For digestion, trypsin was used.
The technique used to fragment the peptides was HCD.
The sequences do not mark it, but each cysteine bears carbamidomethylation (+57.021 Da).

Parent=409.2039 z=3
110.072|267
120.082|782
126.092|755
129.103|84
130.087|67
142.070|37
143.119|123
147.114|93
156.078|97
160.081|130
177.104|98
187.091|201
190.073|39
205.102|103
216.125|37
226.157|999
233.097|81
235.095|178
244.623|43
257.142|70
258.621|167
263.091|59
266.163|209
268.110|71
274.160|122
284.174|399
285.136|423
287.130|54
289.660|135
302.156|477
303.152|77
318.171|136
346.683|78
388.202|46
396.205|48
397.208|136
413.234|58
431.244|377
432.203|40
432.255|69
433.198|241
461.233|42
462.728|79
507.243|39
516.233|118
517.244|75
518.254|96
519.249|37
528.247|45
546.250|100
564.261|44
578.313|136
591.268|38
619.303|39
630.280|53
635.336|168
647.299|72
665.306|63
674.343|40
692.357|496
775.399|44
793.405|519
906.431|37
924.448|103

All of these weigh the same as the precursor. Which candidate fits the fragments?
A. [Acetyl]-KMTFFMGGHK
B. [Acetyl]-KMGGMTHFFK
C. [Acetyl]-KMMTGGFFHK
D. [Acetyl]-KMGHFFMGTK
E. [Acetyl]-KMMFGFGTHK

C.

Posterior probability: 0.98
Marked peaks: [(110.072, "Imm-H"), (120.082, "Imm-F"), (129.103, "y1-H2O"), (130.087, "y1-NH3"), (143.119, "a1"), (147.114, "y1"), (205.102, "int. MT-CO"), (216.125, "y3++"), (233.097, "int. MT"), (235.095, "int. MM-CO"), (257.142, "int. FH-CO"), (258.621, "b4-H2O++"), (263.091, "int. MM"), (266.163, "y2-H2O"), (274.160, "a2"), (284.174, "y2"), (285.136, "int. FH"), (287.130, "b5-H2O++"), (289.660, "y4++"), (302.156, "b2"), (318.171, "y5++"), (346.683, "y6++"), (388.202, "y7-H2O++"), (397.208, "y7++"), (413.234, "y3-H2O"), (431.244, "y3"), (433.198, "b3"), (462.728, "y8++"), (516.233, "b4-H2O"), (528.247, "y9++"), (578.313, "y4"), (591.268, "b5"), (630.280, "b6-H2O"), (635.336, "y5"), (692.357, "y6"), (775.399, "y7-H2O"), (793.405, "y7"), (906.431, "y8-H2O"), (924.448, "y8")]